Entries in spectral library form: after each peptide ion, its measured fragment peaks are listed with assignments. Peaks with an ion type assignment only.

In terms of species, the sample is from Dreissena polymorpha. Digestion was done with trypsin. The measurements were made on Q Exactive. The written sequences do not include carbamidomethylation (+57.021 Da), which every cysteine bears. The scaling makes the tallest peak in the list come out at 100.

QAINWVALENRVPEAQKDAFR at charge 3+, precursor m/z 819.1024
872.461: 100% y15++
921.996: 73% y16++
1072.054: 66% y18++
1015.036: 45% y17++
1128.606: 40% y19++
393.224: 37% y3
1061.540: 36% y9
813.429: 31% precursor-NH3+++
175.119: 27% y1
182.092: 27% b2-H2O
200.102: 25% b2
715.880: 25% y12++
596.283: 23% b5-NH3
836.939: 19% y14++
813.104: 19% precursor-H2O+++
780.400: 18% y13++
172.107: 18% a2
313.186: 17% b3
1063.538: 17% y18-NH3++
228.134: 14% IN internal
410.203: 14% b4-NH3
1164.116: 13% y20++
835.443: 12% y7
1160.597: 11% y10
296.160: 7% b3-NH3
771.401: 6% y13-H2O++
Conf.: near certain